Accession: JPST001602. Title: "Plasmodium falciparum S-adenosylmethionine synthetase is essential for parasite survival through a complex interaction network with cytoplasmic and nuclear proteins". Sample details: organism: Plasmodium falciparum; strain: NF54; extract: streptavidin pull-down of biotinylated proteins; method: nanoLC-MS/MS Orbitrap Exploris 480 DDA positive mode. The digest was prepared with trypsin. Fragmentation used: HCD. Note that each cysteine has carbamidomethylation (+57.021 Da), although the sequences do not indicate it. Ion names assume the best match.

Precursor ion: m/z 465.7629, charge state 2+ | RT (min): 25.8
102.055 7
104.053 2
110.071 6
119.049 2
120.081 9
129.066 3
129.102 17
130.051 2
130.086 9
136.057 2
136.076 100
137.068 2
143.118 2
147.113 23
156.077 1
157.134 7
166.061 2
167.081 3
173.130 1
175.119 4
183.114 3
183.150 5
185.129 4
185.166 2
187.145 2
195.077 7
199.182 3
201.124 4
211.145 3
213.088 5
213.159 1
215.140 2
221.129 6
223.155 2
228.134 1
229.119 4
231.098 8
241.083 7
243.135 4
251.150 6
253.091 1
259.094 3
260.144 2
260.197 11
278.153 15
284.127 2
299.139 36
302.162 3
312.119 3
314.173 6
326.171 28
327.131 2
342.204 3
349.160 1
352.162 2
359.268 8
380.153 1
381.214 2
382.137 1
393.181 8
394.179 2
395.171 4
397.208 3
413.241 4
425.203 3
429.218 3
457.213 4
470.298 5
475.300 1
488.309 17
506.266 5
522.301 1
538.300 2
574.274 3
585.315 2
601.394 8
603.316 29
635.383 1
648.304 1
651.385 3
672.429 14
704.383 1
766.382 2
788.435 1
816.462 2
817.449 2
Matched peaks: 102.055 -> a1; 129.102 -> y1-H2O; 130.086 -> y1-NH3; 147.113 -> y1; 231.098 -> a2; 241.083 -> b2-H2O; 259.094 -> b2; 260.197 -> y2; 312.119 -> b3-H2O; 314.173 -> int EAL; 342.204 -> int LEV; 359.268 -> y3; 413.241 -> int ALEV; 425.203 -> b4-H2O; 470.298 -> y4-H2O; 488.309 -> y4; 601.394 -> y5; 672.429 -> y6
Matches: {"EEALEVLK": "99%"}
PTMs: none
Molecular formula: C41H71N9O15
Calculated mass: 929.5070 Da
Error: +4.6 ppm
Share of listed intensity explained: 28%
Cleavages seen: 6 of 7
Measured neutral mass: 929.511 Da
Apparently also in the isolation window: YYPLDMK [z=2] - 278.153 -> y2; 393.181 -> y3; 506.266 -> y4; 603.316 -> y5; 766.382 -> y6